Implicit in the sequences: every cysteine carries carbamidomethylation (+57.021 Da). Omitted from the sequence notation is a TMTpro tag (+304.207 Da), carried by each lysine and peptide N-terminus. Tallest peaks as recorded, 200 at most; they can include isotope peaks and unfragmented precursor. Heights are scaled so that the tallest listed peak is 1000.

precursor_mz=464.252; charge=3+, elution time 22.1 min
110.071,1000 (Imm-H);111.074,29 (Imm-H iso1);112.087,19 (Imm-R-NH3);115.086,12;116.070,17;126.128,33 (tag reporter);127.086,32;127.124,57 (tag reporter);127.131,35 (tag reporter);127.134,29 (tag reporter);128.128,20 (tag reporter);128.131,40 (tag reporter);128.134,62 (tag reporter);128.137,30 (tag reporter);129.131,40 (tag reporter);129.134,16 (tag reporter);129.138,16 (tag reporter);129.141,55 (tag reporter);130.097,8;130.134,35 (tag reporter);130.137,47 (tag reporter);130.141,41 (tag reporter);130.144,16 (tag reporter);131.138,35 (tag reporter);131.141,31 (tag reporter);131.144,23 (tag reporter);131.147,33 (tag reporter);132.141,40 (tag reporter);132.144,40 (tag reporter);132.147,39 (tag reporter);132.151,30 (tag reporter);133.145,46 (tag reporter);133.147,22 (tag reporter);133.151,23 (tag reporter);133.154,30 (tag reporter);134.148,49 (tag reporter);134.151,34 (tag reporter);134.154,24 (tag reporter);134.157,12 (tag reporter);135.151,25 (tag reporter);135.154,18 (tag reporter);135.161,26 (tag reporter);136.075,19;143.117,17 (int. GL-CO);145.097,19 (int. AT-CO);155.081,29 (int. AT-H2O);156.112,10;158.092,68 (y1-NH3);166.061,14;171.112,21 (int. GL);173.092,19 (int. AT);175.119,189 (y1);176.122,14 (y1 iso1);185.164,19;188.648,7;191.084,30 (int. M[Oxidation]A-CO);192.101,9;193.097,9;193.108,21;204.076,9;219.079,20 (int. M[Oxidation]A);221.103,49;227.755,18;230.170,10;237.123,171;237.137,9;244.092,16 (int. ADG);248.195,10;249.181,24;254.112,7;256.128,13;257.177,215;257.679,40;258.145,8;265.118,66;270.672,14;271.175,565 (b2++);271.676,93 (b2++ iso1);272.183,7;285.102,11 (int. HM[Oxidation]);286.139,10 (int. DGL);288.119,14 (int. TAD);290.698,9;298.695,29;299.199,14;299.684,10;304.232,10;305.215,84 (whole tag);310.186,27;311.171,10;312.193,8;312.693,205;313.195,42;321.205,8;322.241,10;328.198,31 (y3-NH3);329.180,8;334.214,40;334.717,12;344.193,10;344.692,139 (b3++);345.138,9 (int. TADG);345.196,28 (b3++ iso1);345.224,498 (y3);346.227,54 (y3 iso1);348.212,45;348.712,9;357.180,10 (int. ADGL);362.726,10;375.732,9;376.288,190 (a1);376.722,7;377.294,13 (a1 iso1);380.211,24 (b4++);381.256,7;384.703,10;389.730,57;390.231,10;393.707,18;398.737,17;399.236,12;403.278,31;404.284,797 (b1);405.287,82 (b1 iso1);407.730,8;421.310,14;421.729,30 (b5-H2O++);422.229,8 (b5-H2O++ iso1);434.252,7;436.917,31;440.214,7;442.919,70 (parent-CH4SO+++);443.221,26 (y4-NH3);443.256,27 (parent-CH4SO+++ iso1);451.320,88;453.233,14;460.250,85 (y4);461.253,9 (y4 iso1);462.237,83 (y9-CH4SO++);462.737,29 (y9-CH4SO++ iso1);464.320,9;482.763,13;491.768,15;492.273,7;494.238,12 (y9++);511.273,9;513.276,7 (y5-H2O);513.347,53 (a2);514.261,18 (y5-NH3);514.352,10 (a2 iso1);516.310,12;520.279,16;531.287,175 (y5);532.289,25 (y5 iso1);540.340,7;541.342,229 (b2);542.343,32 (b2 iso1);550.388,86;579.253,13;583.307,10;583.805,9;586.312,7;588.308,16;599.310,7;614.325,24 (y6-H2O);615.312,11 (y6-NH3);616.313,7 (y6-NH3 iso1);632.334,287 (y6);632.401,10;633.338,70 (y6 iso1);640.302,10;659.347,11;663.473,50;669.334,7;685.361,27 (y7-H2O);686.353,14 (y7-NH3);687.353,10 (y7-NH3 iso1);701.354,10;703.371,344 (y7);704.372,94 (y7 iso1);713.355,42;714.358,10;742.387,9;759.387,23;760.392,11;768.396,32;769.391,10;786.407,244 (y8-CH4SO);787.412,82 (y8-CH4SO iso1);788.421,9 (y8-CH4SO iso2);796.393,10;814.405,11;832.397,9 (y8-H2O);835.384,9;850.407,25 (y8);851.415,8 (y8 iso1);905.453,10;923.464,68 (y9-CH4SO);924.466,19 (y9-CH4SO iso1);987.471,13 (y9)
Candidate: VHM[Oxidation]ATADGLR
Posterior probability: 0.99
Alternatives: none
Elemental formula: C52[13C]7H100N16[15N]2O18S
Theoretical neutral mass: 1389.7359 Da
Explained intensity: 77%
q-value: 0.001
Precursor neutral mass: 1389.734 Da
Termini: one end was not made by the enzyme

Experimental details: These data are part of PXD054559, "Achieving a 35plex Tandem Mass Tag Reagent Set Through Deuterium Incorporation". organism=Homo sapiens. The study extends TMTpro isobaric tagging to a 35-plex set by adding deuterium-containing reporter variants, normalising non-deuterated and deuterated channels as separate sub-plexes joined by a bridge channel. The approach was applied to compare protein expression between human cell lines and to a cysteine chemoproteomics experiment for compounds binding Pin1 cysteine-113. Experimental condition: material: cells. Digestion enzyme: trypsin. Fragmentation = HCD.